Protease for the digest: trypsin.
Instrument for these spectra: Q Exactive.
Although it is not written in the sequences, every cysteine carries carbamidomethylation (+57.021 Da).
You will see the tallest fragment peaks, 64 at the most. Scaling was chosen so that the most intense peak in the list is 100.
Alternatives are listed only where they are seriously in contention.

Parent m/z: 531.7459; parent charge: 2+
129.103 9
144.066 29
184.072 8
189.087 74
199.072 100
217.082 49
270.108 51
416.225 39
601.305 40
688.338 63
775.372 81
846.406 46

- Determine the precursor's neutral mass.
  Neutral mass: 1061.477 Da; formula: (m/z − 1.00728) × 2.

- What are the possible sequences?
  * DTASSANGPSR (confidence 99%)

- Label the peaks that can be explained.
  - a2, 189.087
- b2-H2O, 199.072
- b2, 217.082
- b3-H2O, 270.108
- y4, 416.225
- y6, 601.305
- y7, 688.338
- y8, 775.372
- y9, 846.406

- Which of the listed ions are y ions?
  y4, y6, y7, y8 and y9.

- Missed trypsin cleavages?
  Zero.

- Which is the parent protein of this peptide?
  BAG family molecular chaperone regulator 3 (Bag3, Q9JLV1), residues 63 to 73.